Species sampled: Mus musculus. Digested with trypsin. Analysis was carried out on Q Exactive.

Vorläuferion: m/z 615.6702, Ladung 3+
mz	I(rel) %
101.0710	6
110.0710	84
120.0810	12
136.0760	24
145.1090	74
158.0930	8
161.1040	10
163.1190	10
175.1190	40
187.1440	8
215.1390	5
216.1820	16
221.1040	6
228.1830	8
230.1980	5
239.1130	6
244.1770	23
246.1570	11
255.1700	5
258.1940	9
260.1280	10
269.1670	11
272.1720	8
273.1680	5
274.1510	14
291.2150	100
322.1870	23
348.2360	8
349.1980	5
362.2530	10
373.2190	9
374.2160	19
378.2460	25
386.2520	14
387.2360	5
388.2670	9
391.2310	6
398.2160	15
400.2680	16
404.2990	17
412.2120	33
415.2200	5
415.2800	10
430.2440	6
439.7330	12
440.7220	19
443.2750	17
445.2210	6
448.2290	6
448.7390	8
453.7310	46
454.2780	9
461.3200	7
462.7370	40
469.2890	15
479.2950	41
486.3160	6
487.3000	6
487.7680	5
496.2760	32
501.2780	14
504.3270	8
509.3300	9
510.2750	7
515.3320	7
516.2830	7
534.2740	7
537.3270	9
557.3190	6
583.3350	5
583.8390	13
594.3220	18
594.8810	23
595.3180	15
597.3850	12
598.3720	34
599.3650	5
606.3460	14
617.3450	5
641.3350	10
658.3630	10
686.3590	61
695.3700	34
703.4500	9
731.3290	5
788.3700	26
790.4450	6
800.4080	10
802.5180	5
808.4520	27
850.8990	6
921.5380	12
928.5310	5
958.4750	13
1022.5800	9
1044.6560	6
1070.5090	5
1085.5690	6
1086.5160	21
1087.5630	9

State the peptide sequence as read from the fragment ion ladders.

The 3+ precursor at m/z 615.6702 corresponds to a neutral mass of 1843.989 Da.

y-ion series, C-terminus onward, starting at 19.018 (water plus a proton):
y1 291.2150: +272.1972 = K(+144.10)
y2 378.2460: +87.0310 = S
y3 479.2950: +101.0490 = T
y4 594.3220: +115.0270 = D
y5 695.3700: +101.0480 = T
y6 808.4520: +113.0820 = L/I
y7 921.5380: +113.0860 = L/I
y8 1022.5800: +101.0420 = T
Interval from the last y ion to the full peptide (MH+): 822.42 = unidentified residues

b series (read from the N-terminus; start 1.007, a proton):
b1 274.1510: +273.1437 = E with the terminal +144.10
b2 387.2360: +113.0850 = L/I
b3 501.2780: +114.0420 = N
b5 686.3590: +185.0810 = a gap consistent with A + N, or G + Q

The complement of y 1022.5800 lies 137.06 from b 686.3590: H

These steps get as far as (+144.10)-ELN(185.0810 Da)HTLLTDTSK(+144.10), leaving the gaps open. L stands for leucine or isoleucine, which have the same mass.

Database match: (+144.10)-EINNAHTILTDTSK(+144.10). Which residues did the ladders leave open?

185.0810: NA, 185.080 by calculation
Peptide mass: 1843.988 Da (calculated).

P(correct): 99%
Peak identities:
- 110.07: immonium H
- 145.11: intact tag
- 246.16: a1
- 274.15: b1
- 291.22: y1
- 378.25: y2
- 387.24: b2
- 412.21: b6++
- 453.73: b7-H2O++
- 462.74: b7++
- 479.30: y3
- 501.28: b3
- 510.28: b8-H2O++
- 594.32: y4
- 617.35: b10-H2O++
- 658.36: a5
- 686.36: b5
- 695.37: y5
- 790.45: y6-H2O
- 808.45: y6
- 921.54: y7
- 1022.58: y8